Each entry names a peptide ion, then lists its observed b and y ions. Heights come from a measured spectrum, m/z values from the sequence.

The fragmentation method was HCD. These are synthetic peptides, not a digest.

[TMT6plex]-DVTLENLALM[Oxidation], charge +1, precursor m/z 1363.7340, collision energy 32
166.053	2	y1
279.137	3	y2
345.197	15	b1
350.174	1	y3
444.266	20	b2
545.313	37	b3
658.397	37	b4
787.440	69	b5
901.483	100	b6
1014.567	85	b7
1085.604	89	b8
1198.688	31	b9

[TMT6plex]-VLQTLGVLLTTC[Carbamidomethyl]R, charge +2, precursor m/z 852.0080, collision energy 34
175.119	30	y1
329.239	100	b1
442.323	66	b2
537.245	12	y4
570.381	48	b3
650.329	14	y5
671.429	33	b4
763.413	14	y6
784.513	35	b5
841.534	30	b6
919.503	46	y8
940.603	41	b7
1032.587	20	y9
1053.687	26	b8
1133.635	47	y10
1166.771	17	b9
1261.693	59	y11
1374.777	72	y12

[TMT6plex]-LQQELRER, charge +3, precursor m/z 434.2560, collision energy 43
175.119	100	y1
230.635	3	y3^2
287.177	42	y4^2
304.162	21	y2
343.254	68	b1
415.728	4	y6^2
471.313	39	b2
479.757	11	y7^2
599.371	15	b3
728.414	10	b4

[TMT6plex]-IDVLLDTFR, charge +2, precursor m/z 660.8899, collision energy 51
175.119	53	y1
322.187	9	y2
343.254	12	b1
423.235	34	y3
458.281	100	b2
538.262	3	y4
557.350	41	b3
651.346	2	y5
670.434	20	b4
764.430	1	y6
783.518	2	b5
863.499	5	y7
898.545	5	b6
978.525	1	y8

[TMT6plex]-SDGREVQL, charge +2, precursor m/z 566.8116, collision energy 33
132.102	4	y1
260.160	10	y2
323.180	2	b4^2
359.229	2	y3
387.701	30	b5^2
437.235	20	b6^2
501.264	100	b7^2
645.352	1	b4
774.394	15	b5
873.463	16	b6
1001.521	5	b7

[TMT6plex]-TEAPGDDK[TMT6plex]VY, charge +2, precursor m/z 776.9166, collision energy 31
331.218	19	b1
460.260	76	b2
511.771	4	y7^2
531.298	72	b3
628.350	4	b4
636.845	41	b8^2
638.407	75	y3
685.372	5	b5
686.380	59	b9^2
753.434	50	y4
800.399	55	b6
915.426	65	b7
925.483	10	y6
1022.536	100	y7
1093.573	37	y8
1222.615	18	y9

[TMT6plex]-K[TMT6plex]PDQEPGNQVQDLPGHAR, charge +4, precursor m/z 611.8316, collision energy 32
175.119	6	y1
192.111	2	y3^2
246.156	4	y2
269.148	22	y5^2
294.218	5	b1^2
325.690	5	y6^2
383.215	4	y3
400.258	19	b3^2
440.236	9	y4
447.233	2	y8^2
464.287	14	b4^2
496.767	2	y9^2
528.808	100	b5^2
537.289	98	y5
577.335	3	b6^2
587.428	8	b1
605.845	30	b7^2
650.373	31	y6
662.867	64	b8^2
694.855	1	y13^2
726.896	97	b9^2
765.400	35	y7
776.430	24	b10^2
799.508	7	b3
840.459	3	b11^2
893.459	57	y8
897.973	28	b12^2
927.566	1	b4
954.515	2	b13^2
992.527	11	y9
1056.609	8	b5
1324.726	1	b8

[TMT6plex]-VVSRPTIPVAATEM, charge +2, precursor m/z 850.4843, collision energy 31
150.058	8	y1
279.101	13	y2
329.239	41	b1
380.149	15	y3
428.307	14	b2
451.186	5	y4
491.816	14	b7^2
515.339	3	b3
522.223	5	y5
540.342	13	b8^2
589.877	36	b9^2
625.395	72	b10^2
660.914	91	b11^2
671.440	12	b4
711.438	76	b12^2
718.344	22	y7
775.959	100	b13^2
869.541	3	b6
982.625	20	b7
1178.746	9	b9
1249.783	9	b10
1272.662	4	y12
1320.820	10	b11
1371.730	8	y13

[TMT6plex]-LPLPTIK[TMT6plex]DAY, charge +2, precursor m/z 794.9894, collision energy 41
343.254	100	b1
440.307	21	b2
518.797	3	y7^2
553.391	25	b3
611.420	2	b7^2
668.934	11	b8^2
704.452	1	b9^2
725.403	37	y4
751.492	7	b5
838.487	19	y5
864.576	3	b6
939.535	10	y6
1036.588	75	y7
1149.672	6	y8
1246.724	35	y9

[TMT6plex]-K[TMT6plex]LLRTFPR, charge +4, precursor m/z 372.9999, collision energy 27
272.172	100	y2
323.904	50	b4^3
350.760	50	b2^2
406.609	50	b6^3
520.288	50	y4